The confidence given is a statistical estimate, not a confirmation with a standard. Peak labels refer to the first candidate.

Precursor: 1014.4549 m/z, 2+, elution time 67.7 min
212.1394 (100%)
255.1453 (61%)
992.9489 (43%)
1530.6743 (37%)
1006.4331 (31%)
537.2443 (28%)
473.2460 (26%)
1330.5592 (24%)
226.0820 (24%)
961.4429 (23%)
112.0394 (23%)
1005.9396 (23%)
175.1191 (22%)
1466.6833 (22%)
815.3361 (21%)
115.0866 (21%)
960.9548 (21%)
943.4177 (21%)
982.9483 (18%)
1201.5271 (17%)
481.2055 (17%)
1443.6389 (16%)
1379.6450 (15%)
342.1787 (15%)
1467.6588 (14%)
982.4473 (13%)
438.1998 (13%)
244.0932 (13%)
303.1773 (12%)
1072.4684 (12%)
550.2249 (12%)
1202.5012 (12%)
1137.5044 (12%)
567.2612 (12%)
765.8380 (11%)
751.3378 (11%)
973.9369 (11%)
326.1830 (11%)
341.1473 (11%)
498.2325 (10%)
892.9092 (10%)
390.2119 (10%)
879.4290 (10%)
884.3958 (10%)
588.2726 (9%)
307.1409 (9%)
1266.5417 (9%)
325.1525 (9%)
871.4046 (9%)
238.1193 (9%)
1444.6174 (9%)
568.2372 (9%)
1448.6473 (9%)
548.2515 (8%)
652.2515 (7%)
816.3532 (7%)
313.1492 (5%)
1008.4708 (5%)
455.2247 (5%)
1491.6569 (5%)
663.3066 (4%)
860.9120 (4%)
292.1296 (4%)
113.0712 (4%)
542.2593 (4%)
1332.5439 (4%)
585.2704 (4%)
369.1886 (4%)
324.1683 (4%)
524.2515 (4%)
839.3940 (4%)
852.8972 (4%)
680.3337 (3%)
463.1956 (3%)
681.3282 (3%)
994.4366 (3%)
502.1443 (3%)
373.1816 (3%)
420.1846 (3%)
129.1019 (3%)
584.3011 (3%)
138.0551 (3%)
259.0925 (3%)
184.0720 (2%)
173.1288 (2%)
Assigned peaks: 175.1191: y1 | 303.1773: y3 | 390.2119: y4 | 537.2443: y5 | 815.3361: y7 | 943.4177: y8 | 1072.4684: y9 | 1201.5271: y10 | 1330.5592: y11 | 1443.6389: y12 | 1530.6743: y13 | 765.8380: y13++ | 585.2704: b5 | 1491.6569: b12 | 373.1816: y4-NH3 | 473.2460: y5-CH4SO | 588.2726: y6-CH4SO | 751.3378: y7-CH4SO | 879.4290: y8-CH4SO | 1008.4708: y9-CH4SO | 1379.6450: y12-CH4SO | 1466.6833: y13-CH4SO | 567.2612: b5-H2O | 568.2372: b5-NH3 | 681.3282: b6-NH3 | 1005.9396: precursor-NH3++ | 1006.4331: precursor-NH3++ M+1
Top candidate: (+43.01)-SNPRSLEEEKYDM(+15.99)SGAR
P(correct): 90%
Theoretical neutral mass: 2026.9014 Da | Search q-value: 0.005 | Protein match: Caspase-14 (CASP14, P31944) | Order taken from the database: S1-R4, Y11-D12, G15-A16

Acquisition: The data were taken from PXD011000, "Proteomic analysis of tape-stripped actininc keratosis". Taxon: Homo sapiens. Recorded for this sample: material: skin stratum corneum (tape strip); clinical group: actinic keratosis lesion. Proteins were digested with trypsin. The fragmentation method was HCD, and the measurements were made on Q Exactive.